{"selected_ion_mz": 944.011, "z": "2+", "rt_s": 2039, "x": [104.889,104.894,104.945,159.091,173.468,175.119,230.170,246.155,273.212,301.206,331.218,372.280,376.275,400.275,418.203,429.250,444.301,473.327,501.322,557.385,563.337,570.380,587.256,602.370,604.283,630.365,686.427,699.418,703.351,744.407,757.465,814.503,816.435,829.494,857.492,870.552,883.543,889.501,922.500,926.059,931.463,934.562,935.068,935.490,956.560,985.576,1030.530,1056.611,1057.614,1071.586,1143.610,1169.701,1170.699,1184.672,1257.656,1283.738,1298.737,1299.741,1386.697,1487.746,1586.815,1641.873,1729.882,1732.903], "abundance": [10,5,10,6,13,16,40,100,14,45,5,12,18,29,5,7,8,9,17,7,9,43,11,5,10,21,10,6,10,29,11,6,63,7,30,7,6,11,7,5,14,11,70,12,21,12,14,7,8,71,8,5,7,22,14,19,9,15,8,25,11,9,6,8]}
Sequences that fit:
1) (+229.16)-AVTENLVDIVWGDAR | very strong
Formula: C81[13C]4H136N21[15N]O26
Bonds covered: 13 of 14
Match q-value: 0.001
Protein's organism: Chaetomium thermophilum
Peak assignments: 159.09 (Imm-W), 175.12 (y1+), 230.17 (whole tag), 246.16 (y2+), 273.21 (a1+), 301.21 (b1+), 372.28 (a2+), 400.28 (b2+), 418.20 (y4+), 473.33 (a3+), 501.32 (b3+), 587.26 (y5-NH3+), 602.37 (a4+), 604.28 (y5+), 630.37 (b4+), 703.35 (y6+), 744.41 (b5+), 816.44 (y7+), 829.49 (a6+), 857.49 (b6+), 931.46 (y8+), 935.49 (prec-NH3++), 956.56 (b7+), 1030.53 (y9+), 1071.59 (b8+), 1143.61 (y10+), 1184.67 (b9+), 1257.66 (y11+), 1283.74 (b10+), 1386.70 (y12+), 1487.75 (y13+), 1586.82 (y14+), 1641.87 (b13+)

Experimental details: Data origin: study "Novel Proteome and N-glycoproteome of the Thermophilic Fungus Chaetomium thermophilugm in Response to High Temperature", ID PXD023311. In terms of species, the sample is from Thermochaetoides thermophila. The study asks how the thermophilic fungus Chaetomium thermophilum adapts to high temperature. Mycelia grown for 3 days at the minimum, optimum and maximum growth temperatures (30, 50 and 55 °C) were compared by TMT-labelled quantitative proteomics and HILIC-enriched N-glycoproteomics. The sample: strain: CGMCC 3.17990; material: mycelium; medium: CCM medium; time: 3 days growth; temperature: 30, 50 and 55 °C mixed in one TMT set; fraction: 1. For digestion, trypsin was used. MS instrument: Q Exactive Plus | fragmentation: HCD.